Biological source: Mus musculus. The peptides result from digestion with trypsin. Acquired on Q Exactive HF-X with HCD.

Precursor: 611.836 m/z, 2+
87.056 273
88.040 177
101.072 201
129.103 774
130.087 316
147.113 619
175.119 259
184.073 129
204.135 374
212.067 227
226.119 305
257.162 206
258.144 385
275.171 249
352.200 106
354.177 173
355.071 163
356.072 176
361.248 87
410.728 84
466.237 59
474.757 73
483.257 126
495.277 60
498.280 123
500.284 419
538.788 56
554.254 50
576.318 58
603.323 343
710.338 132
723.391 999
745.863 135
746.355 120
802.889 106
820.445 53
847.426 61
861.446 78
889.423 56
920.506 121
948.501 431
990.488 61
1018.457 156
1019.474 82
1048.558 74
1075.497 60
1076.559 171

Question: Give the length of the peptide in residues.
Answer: It has 12 residues.

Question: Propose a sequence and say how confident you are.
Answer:
  AGNVRGPAPQQK (prob. 99%)

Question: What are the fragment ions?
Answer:
723.391  b8+
129.103  y1-H2O+
147.113  y1+
948.501  b10+
500.284  y4+
258.144  y2-NH3+
603.323  precursor-NH3++
130.087  y1-NH3+
226.119  internal PQ
87.056  Imm-N
275.171  y2+
257.162  y2-H2O+
101.072  a2+
354.177  internal PQQ
1076.559  b11+
483.257  y4-NH3+
498.280  b5+
920.506  a10+
410.728  b9++
474.757  b10++
466.237  b10-NH3++
576.318  y11++
538.788  b11++
820.445  b9+